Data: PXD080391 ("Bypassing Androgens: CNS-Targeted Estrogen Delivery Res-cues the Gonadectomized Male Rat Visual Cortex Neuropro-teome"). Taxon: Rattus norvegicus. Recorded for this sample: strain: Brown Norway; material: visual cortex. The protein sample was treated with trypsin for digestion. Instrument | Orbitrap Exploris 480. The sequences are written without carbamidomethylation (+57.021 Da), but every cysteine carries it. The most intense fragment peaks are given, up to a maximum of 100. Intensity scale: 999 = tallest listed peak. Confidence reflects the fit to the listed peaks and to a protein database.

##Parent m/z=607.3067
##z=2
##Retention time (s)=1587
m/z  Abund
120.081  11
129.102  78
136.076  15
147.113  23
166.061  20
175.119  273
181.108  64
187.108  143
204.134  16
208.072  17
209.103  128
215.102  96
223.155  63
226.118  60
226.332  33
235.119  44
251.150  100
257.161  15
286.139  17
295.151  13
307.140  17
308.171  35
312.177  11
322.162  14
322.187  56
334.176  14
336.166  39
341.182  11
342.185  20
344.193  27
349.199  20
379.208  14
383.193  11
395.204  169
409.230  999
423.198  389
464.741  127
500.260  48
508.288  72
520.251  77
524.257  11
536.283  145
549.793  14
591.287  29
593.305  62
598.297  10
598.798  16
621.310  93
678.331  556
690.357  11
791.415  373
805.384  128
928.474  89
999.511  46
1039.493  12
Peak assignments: 175.119: y1 +R | 312.177: y2 +H | 409.230: y3 +P | 524.257: y4 +D | 621.310: y5 +P | 678.331: y6 +G | 791.415: y7 +L | 928.474: y8 +H | 464.741: y8^2 | 999.511: y9 +A | 500.260: y9^2 | 549.793: y10^2 +V | 215.102: b2 +DV | 286.139: b3 +A | 423.198: b4 +H | 536.283: b5 +L | 593.305: b6 +G | 690.357: b7 +P | 805.384: b8 +D | 1039.493: b10 +PH | 520.251: b10^2 | 295.151: y2-NH3 | 187.108: a2 | 395.204: a4 | 508.288: a5 | 598.297: prec-H2O^2 | 598.798: prec-NH3^2 | 181.108: AH-CO internal | 209.103: AH internal | 223.155: HL-CO internal | 235.119: PH internal | 251.150: HL internal | 308.171: VAH internal | 322.187: AHL internal | 379.208: AHLG internal | 383.193: LGPD internal
Best match: DVAHLGPDPHR (almost certain, 99%)
Calculated mass: 1212.6000 Da; Error: -0.9 ppm; Matched intensity: 90%; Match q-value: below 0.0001; Source protein: Dihydropyrimidinase-related protein 2 (Dpysl2, A0A8I6ANE0); Location: 70-80; Species: Rattus norvegicus; Precursor neutral mass: 1212.599 Da; Residues the ladder does not order: none